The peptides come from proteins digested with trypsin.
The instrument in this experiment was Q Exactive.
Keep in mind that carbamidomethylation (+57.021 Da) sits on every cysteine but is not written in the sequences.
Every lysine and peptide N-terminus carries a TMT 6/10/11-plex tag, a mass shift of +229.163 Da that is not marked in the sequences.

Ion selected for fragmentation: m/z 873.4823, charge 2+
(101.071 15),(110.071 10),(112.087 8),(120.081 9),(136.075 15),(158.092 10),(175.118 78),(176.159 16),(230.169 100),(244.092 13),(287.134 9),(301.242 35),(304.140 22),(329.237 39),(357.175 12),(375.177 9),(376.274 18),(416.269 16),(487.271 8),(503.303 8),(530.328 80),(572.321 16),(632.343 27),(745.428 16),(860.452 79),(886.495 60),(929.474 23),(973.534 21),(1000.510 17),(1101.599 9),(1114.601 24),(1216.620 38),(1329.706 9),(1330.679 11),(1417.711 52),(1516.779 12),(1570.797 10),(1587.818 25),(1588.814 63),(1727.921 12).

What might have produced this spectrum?
VSSELDIQDLLER (highly likely, 90%)

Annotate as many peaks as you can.
101.071 Q immonium
112.087 R-NH3 immonium
158.092 y(1)-NH3
175.118 y(1)
230.169 intact tag
244.092 internal-QD
287.134 y(2)-NH3
301.242 a(1)
329.237 b(1)
357.175 internal-DIQ
416.269 b(2)
503.303 b(3)
530.328 y(4)
632.343 b(4)
745.428 b(5)
860.452 b(6)
886.495 y(7)
973.534 b(7)
1101.599 b(8)
1114.601 y(9)
1216.620 b(9)
1329.706 b(10)
1330.679 y(11)
1417.711 y(12)

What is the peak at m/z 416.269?
The peak at m/z 416.269 is the ion b(2), which here means the first 2 residues (VS), charge 1+.